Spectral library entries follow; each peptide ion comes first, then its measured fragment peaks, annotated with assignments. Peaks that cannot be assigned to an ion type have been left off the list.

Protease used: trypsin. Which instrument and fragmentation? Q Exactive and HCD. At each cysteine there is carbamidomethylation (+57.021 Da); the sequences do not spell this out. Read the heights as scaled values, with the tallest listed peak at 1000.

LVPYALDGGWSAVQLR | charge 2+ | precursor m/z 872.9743
> m/z = 136.08 i = 104 annotation = Y immonium
> m/z = 159.09 i = 80 annotation = W immonium
> m/z = 175.12 i = 173 annotation = y1
> m/z = 185.17 i = 204 annotation = a2
> m/z = 213.16 i = 106 annotation = b2
> m/z = 233.13 i = 484 annotation = internal-PY-28
> m/z = 261.12 i = 430 annotation = internal-PY
> m/z = 288.20 i = 77 annotation = y2
> m/z = 332.16 i = 616 annotation = internal-PYA
> m/z = 416.26 i = 164 annotation = y3
> m/z = 445.24 i = 204 annotation = internal-PYAL
> m/z = 560.27 i = 269 annotation = internal-PYALD
> m/z = 586.37 i = 78 annotation = y5
> m/z = 673.40 i = 240 annotation = y6
> m/z = 758.39 i = 77 annotation = y14-17(2+)
> m/z = 766.90 i = 1000 annotation = y14(2+)
> m/z = 859.48 i = 128 annotation = y7
> m/z = 916.50 i = 159 annotation = y8
> m/z = 973.52 i = 537 annotation = y9
> m/z = 1088.55 i = 656 annotation = y10
> m/z = 1201.63 i = 399 annotation = y11
> m/z = 1272.67 i = 398 annotation = y12
> m/z = 1435.73 i = 106 annotation = y13
> m/z = 1532.79 i = 236 annotation = y14
Confidence in the match: confident

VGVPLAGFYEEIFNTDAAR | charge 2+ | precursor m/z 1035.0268
> m/z = 175.12 i = 56 annotation = y1
> m/z = 183.15 i = 213 annotation = internal-PL-28
> m/z = 211.14 i = 223 annotation = internal-PL
> m/z = 228.17 i = 36 annotation = a3
> m/z = 256.17 i = 52 annotation = b3
> m/z = 282.18 i = 199 annotation = internal-PLA
> m/z = 317.19 i = 132 annotation = y3
> m/z = 339.20 i = 83 annotation = internal-PLAG
> m/z = 353.22 i = 42 annotation = b4
> m/z = 367.23 i = 80 annotation = internal-GVPL
> m/z = 381.25 i = 40 annotation = internal-VPLA
> m/z = 432.22 i = 48 annotation = y4
> m/z = 466.30 i = 40 annotation = b5
> m/z = 486.27 i = 119 annotation = internal-PLAGF
> m/z = 533.27 i = 59 annotation = y5
> m/z = 537.34 i = 111 annotation = b6
> m/z = 647.31 i = 144 annotation = y6
> m/z = 649.33 i = 59 annotation = internal-PLAGFY
> m/z = 741.43 i = 46 annotation = b8
> m/z = 794.38 i = 263 annotation = y7
> m/z = 898.44 i = 56 annotation = y16-18(2+)
> m/z = 898.93 i = 85 annotation = y16-17(2+)
> m/z = 907.44 i = 1000 annotation = y16(2+)
> m/z = 1165.55 i = 233 annotation = y10
> m/z = 1328.61 i = 374 annotation = y11
> m/z = 1475.68 i = 156 annotation = y12
> m/z = 1532.70 i = 536 annotation = y13
> m/z = 1603.74 i = 303 annotation = y14
> m/z = 1716.83 i = 61 annotation = y15
> m/z = 1813.88 i = 141 annotation = y16
Confidence in the match: confident

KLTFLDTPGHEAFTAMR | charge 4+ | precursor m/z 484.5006
> m/z = 175.12 i = 398 annotation = y1
> m/z = 201.12 i = 167 annotation = internal-LD-28
> m/z = 229.12 i = 157 annotation = internal-LD
> m/z = 292.14 i = 120 annotation = internal-PGH
> m/z = 306.16 i = 181 annotation = y2
> m/z = 377.20 i = 366 annotation = y3
> m/z = 478.25 i = 430 annotation = y4
> m/z = 481.73 i = 398 annotation = y8(2+)
> m/z = 490.30 i = 518 annotation = b4
> m/z = 510.24 i = 204 annotation = y9(2+)
> m/z = 549.76 i = 139 annotation = y10-18(2+)
> m/z = 558.77 i = 1000 annotation = y10(2+)
> m/z = 603.39 i = 140 annotation = b5
> m/z = 609.29 i = 216 annotation = y11(2+)
> m/z = 625.31 i = 285 annotation = y5
> m/z = 657.80 i = 256 annotation = y12-18(2+)
> m/z = 696.35 i = 408 annotation = y6
> m/z = 718.41 i = 396 annotation = b6
> m/z = 825.39 i = 392 annotation = y7
> m/z = 1019.47 i = 143 annotation = y9
Confidence in the match: confident

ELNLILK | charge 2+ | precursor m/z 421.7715
> m/z = 84.05 i = 199 annotation = E-18 immonium
> m/z = 84.08 i = 182 annotation = K-17 immonium
> m/z = 86.10 i = 1000 annotation = L/I immonium
> m/z = 87.06 i = 195 annotation = N immonium
> m/z = 102.06 i = 125 annotation = a1
> m/z = 129.10 i = 343 annotation = y1-18
> m/z = 130.09 i = 295 annotation = y1-17
> m/z = 147.11 i = 874 annotation = y1
> m/z = 200.14 i = 87 annotation = internal-LN-28
> m/z = 215.14 i = 454 annotation = a2
> m/z = 225.12 i = 274 annotation = b2-18
> m/z = 227.18 i = 79 annotation = internal-LI
> m/z = 228.13 i = 167 annotation = internal-LN
> m/z = 242.19 i = 207 annotation = y2-18
> m/z = 243.13 i = 65 annotation = b2
> m/z = 260.20 i = 904 annotation = y2
> m/z = 339.17 i = 836 annotation = b3-18
> m/z = 341.22 i = 162 annotation = internal-LNL
> m/z = 373.28 i = 507 annotation = y3
> m/z = 452.25 i = 269 annotation = b4-18
> m/z = 486.36 i = 198 annotation = y4
> m/z = 583.38 i = 106 annotation = y5-17
> m/z = 600.41 i = 456 annotation = y5
Confidence in the match: confident

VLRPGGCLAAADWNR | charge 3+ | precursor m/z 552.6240
> m/z = 175.12 i = 373 annotation = y1
> m/z = 370.70 i = 289 annotation = b7(2+)
> m/z = 462.76 i = 345 annotation = b9(2+)
> m/z = 463.26 i = 348 annotation = b9(2+)+i
> m/z = 475.24 i = 544 annotation = y3
> m/z = 590.27 i = 448 annotation = y4
> m/z = 661.31 i = 752 annotation = y5
> m/z = 732.34 i = 1000 annotation = y6
> m/z = 740.39 i = 610 annotation = b7
> m/z = 803.38 i = 594 annotation = y7
> m/z = 853.47 i = 223 annotation = b8
Confidence in the match: probable